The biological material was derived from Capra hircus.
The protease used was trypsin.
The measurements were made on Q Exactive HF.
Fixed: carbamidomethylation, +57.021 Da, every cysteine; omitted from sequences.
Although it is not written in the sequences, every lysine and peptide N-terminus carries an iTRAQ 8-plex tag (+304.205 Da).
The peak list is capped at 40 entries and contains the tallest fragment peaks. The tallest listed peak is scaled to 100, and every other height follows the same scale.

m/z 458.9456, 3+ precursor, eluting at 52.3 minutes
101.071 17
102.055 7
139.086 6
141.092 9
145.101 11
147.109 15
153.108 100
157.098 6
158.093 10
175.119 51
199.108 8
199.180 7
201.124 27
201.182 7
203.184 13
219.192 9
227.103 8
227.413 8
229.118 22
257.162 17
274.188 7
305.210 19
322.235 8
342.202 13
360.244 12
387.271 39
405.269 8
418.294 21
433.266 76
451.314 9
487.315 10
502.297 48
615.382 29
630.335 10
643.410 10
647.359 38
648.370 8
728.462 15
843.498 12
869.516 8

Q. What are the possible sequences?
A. QVDLIDLVR
Estimated confidence: near certain, 99%

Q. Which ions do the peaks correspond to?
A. 101.07: immonium Q | 158.09: y1-NH3+ | 175.12: y1+ | 201.12: internal DL-CO | 229.12: internal DL | 257.16: y2-NH3+ | 274.19: y2+ | 342.20: internal DLI | 387.27: y3+ | 405.27: a1+ | 433.27: b1+ | 502.30: y4+ | 615.38: y5+ | 630.34: b3-NH3+ | 647.36: b3+ | 728.46: y6+ | 843.50: y7+

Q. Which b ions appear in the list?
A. b1 and b3.